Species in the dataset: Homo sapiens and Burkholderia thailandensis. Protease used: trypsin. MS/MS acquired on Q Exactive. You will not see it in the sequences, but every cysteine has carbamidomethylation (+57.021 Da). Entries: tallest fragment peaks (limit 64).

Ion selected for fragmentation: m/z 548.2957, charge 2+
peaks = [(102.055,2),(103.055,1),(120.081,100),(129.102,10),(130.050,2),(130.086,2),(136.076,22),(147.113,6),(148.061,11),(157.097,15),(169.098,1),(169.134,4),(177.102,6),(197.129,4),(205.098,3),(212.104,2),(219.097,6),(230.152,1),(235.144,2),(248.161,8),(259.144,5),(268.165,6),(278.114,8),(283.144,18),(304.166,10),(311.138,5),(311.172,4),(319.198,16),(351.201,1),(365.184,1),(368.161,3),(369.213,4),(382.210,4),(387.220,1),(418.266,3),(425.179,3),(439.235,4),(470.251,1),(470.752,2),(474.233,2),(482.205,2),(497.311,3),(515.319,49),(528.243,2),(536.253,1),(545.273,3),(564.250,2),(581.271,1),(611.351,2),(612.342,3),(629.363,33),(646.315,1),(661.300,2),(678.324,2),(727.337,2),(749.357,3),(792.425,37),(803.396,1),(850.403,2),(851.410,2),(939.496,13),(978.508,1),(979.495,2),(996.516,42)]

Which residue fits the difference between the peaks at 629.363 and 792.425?
The observed gap, 163.062, agrees with the residue mass of tyrosine (Y), 163.063.

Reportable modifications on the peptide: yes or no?
No, none to report.

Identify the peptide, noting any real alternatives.
VGFYNPVATK [99%]

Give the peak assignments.
120.081 F immonium
515.319 y5
996.516 y9
792.425 y7
629.363 y6
136.076 Y immonium
283.144 internal FY-CO
319.198 y3
157.097 b2
939.496 y8
129.102 a2
304.166 b3
248.161 y2
278.114 internal YN
147.113 y1
268.165 internal PVA
177.102 internal GF-CO
311.138 internal FY
169.134 internal PV-CO
382.210 internal NPVA
197.129 internal PV
311.172 internal NPV
369.213 internal PVAT
612.342 y6-NH3
418.266 y4
205.098 internal GF
497.311 y5-H2O
425.179 internal FYN
368.161 internal GFY
212.104 internal NP
130.086 y1-NH3
611.351 y6-H2O
564.250 b5-NH3
678.324 b6
979.495 y9-NH3
661.300 b6-NH3
474.233 internal YNPV
482.205 internal GFYN
978.508 y9-H2O
470.251 y8^2
230.152 y2-H2O
581.271 b5

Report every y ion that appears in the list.
y1, y2, y3, y4, y5, y6, y7, y8 and y9.